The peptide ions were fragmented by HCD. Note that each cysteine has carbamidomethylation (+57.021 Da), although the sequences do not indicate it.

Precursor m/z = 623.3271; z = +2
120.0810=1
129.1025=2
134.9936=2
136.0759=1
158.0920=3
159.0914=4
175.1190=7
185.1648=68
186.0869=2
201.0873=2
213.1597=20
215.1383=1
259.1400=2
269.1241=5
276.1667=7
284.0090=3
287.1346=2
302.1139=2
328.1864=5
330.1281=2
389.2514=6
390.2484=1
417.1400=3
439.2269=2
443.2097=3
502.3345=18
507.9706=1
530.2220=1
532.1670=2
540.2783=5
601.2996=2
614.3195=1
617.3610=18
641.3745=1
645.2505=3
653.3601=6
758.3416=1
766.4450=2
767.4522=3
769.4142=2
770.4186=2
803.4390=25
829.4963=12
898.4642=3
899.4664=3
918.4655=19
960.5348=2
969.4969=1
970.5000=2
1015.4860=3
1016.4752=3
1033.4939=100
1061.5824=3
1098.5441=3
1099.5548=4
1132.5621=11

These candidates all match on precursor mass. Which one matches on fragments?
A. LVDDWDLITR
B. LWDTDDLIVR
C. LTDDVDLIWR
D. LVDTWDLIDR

A = LVDDWDLITR. Matched b and y ions stand at 12 for A, 2 for B, 3 for C and 6 for D.

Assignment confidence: very high
Ion assignments: y1-NH3 (158.0920) | imm W (159.0914) | y1 (175.1190) | a2 (185.1648) | b2 (213.1597) | internal-IT (215.1383) | y2-NH3 (259.1400) | y2 (276.1667) | internal-DW (302.1139) | b3 (328.1864) | internal-VDD (330.1281) | y3 (389.2514) | internal-DDW (417.1400) | b4 (443.2097) | y4 (502.3345) | internal-DWDL (530.2220) | internal-DDWD (532.1670) | precursor-H2O^2+ (614.3195) | y5 (617.3610) | y6 (803.4390) | y7 (918.4655) | y8-H2O (1015.4860) | y8-NH3 (1016.4752) | y8 (1033.4939) | y9 (1132.5621)